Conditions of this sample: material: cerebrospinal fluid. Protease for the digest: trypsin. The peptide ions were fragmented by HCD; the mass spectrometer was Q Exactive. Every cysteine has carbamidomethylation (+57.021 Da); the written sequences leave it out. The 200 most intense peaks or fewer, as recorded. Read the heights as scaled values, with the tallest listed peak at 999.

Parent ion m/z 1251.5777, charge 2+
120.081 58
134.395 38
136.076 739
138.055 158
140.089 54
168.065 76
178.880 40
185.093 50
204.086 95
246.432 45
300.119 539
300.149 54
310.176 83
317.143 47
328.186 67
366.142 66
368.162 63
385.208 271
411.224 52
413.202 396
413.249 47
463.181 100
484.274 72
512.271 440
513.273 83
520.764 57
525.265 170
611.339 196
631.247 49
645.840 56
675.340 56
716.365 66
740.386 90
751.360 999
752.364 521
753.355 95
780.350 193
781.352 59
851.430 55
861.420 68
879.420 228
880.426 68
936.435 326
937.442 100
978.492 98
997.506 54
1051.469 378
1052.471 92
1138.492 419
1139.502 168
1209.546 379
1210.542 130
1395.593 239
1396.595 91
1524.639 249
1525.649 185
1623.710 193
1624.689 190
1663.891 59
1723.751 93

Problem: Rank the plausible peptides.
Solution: GFYPSDIVVEWASN[Deamidated]GQPENTYK
Estimated probability: 0.95

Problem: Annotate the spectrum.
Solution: 120.081 (Imm-F), 136.076 (Imm-Y), 185.093 (int PS), 300.119 (int PSD), 310.176 (y2), 328.186 (int DIV), 368.162 (b3), 411.224 (y3), 413.202 (int PSDI), 463.181 (int YPSD), 512.271 (int PSDIV), 513.273 (int PSDIV M+1), 525.265 (y4), 611.339 (int PSDIVV), 751.360 (y6), 752.364 (y6 M+1), 780.350 (b7), 781.352 (b7 M+1), 851.430 (a8), 861.420 (b8-H2O), 879.420 (b8), 880.426 (b8 M+1), 936.435 (y8), 937.442 (y8 M+1), 978.492 (b9), 1051.469 (y9), 1052.471 (y9 M+1), 1138.492 (y10), 1139.502 (y10 M+1), 1209.546 (y11), 1210.542 (y11 M+1), 1395.593 (y12), 1396.595 (y12 M+1), 1524.639 (y13), 1525.649 (y13 M+1), 1623.710 (b15)

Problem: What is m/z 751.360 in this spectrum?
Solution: m/z 751.360 is identified as y6, representing the last 6 residues (PENTYK), charge 1+.

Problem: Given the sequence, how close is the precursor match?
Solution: Calculated m/z 1251.5766 implies an error of +0.9 ppm.

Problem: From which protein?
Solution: Ig-like domain-containing protein (F7HL06), residues 288 to 309; number of other genes with the same peptide: 2.

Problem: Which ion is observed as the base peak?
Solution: That peak, m/z 751.360, is y6: the last 6 residues (PENTYK), charge 1+.